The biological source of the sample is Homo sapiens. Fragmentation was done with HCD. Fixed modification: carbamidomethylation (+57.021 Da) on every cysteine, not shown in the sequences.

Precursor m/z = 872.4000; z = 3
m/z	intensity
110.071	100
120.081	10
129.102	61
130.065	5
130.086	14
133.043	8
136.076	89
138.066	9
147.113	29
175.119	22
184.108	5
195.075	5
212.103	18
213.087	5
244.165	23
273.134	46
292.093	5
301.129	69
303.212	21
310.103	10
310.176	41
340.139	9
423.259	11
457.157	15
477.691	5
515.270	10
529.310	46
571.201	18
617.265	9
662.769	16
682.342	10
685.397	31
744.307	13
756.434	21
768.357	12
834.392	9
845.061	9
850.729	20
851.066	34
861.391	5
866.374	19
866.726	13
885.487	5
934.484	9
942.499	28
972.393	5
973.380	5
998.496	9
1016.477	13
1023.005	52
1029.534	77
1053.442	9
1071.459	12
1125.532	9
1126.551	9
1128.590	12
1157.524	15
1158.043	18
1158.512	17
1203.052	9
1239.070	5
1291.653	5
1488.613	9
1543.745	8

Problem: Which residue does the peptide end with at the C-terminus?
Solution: R = arginine.

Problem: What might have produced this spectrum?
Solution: NPDEDPRGPWCYVSGEAGVPEKR
Confidence in the match: 99%
Other possibilities: none close

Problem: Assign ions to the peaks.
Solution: 133.04 -> imm. C(cam), 136.08 -> imm. Y, 175.12 -> y1, 184.11 -> a2, 195.08 -> b2-NH3, 212.10 -> b2, 213.09 -> internal-PD, 303.21 -> y2, 310.10 -> b3-NH3, 457.16 -> internal-PDED, 515.27 -> y10²⁺, 529.31 -> y4, 571.20 -> b5, 662.77 -> b11²⁺, 685.40 -> y6, 744.31 -> b12²⁺, 756.43 -> y7, 834.39 -> y22³⁺, 866.73 -> prec-NH3³⁺, 885.49 -> y8, 942.50 -> y9, 1023.01 -> y18²⁺, 1029.53 -> y10, 1128.59 -> y11, 1291.65 -> y12